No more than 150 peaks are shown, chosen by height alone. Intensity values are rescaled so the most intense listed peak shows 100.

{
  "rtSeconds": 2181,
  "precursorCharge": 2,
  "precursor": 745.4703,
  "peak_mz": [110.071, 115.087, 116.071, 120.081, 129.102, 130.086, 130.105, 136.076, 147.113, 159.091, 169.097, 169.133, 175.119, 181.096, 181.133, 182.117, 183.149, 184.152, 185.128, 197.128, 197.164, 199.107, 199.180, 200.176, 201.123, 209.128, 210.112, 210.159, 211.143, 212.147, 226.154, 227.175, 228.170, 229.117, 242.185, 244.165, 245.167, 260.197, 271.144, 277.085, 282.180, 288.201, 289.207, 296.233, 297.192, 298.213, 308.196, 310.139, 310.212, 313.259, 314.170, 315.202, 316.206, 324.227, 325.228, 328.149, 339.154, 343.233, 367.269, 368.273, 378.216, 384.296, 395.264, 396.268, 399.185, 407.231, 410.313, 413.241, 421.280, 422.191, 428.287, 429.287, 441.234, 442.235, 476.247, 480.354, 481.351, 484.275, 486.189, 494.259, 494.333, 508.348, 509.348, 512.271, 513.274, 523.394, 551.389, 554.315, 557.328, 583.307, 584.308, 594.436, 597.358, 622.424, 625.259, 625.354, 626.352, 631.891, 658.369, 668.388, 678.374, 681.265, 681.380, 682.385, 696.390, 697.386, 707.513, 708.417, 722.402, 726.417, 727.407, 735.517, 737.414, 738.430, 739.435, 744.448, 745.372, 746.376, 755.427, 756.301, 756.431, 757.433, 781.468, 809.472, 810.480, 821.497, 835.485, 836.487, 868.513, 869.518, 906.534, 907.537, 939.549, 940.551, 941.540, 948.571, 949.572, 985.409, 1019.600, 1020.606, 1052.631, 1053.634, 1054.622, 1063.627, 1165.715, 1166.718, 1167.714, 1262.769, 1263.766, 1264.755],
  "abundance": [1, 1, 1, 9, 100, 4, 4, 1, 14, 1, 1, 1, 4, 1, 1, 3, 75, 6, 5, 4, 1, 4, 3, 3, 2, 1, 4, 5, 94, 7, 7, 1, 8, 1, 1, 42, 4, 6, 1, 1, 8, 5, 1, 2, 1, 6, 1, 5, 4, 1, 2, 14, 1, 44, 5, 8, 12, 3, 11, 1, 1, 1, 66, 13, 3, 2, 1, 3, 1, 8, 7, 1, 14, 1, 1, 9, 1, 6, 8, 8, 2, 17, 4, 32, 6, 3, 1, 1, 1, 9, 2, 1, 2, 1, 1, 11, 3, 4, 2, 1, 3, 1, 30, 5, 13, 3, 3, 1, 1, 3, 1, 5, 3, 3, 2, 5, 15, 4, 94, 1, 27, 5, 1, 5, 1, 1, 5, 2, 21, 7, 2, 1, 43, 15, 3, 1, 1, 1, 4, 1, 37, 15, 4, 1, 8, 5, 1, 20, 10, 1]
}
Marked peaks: 147.11 y1; 244.17 y2; 315.20 y3; 428.29 y4; 557.33 y5; 755.43 y7; 378.22 y7²⁺; 868.51 y8; 939.55 y9; 1052.63 y10; 1165.72 y11; 1262.77 y12; 631.89 y12²⁺; 228.17 b2; 551.39 b5; 622.42 b6; 735.52 b7; 129.10 y1-H2O; 130.09 y1-NH3; 226.15 y2-H2O; 297.19 y3-H2O; 737.41 y7-H2O; 210.16 b2-H2O; 211.14 b2-NH3; 308.20 b3-NH3; 421.28 b4-NH3; 200.18 a2; 523.39 a5; 594.44 a6; 707.51 a7; 169.10 AP internal; 169.13 VP-CO internal; 181.10 PT-H2O internal; 185.13 IA internal; 197.13 VP internal; 199.11 PT internal; 199.18 LI-CO internal; 227.18 LI internal; 282.18 AIP internal; 298.21 LIA internal; 310.14 PTE-H2O internal; 310.21 VPL internal; 314.17 ELA internal; 324.23 PLI internal; 328.15 PTE internal; 395.26 PLIA internal; 441.23 IPTE internal; 508.35 PLIAI internal; 512.27 PTELA internal; 130.11 y1-H2O 13C; 212.15 b2-NH3 13C; 245.17 y2 13C; 316.21 y3 13C; 325.23 PLI internal 13C; 396.27 PLIA internal 13C; 429.29 y4 13C; 442.24 IPTE internal 13C; 509.35 PLIAI internal 13C; 513.27 PTELA internal 13C; 756.43 y7 13C; 757.43 y7 13C2; 869.52 y8 13C; 940.55 y9 13C; 1053.63 y10 13C; 1166.72 y11 13C; 1167.71 y11 13C2; 1263.77 y12 13C
Candidates:
- KVPLIAIPTELAPK, 99%
Mods: none | Chemical formula: C71H124N16O18 | Monoisotopic mass: 1488.9280 Da | Precursor mass error: -1.3 ppm | Explained intensity: 71% | Backbone bonds with an ion: 11 of 13 | Taxon: Saccharomyces cerevisiae | Measured neutral mass: 1488.926 Da | Residues the ladder does not order: K1-V2, P8-T9

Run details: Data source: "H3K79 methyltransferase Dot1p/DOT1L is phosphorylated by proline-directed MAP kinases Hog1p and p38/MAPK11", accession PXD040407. Biological source: Saccharomyces cerevisiae. The study maps sites on the H3K79 methyltransferase Dot1p that are phosphorylated by the MAP kinase Hog1p, using in vitro kinase assays with dead-kinase controls (Hog1p-K52R, Hog1p-D144A) to rule out co-purified kinases. This entry holds one run: Dot1p purified from a yeast hog1 slt2 double-knockout strain. The sample: material: purified Dot1p protein (gel band). Enzyme used for proteolysis: trypsin. Instrument | Q Exactive HF.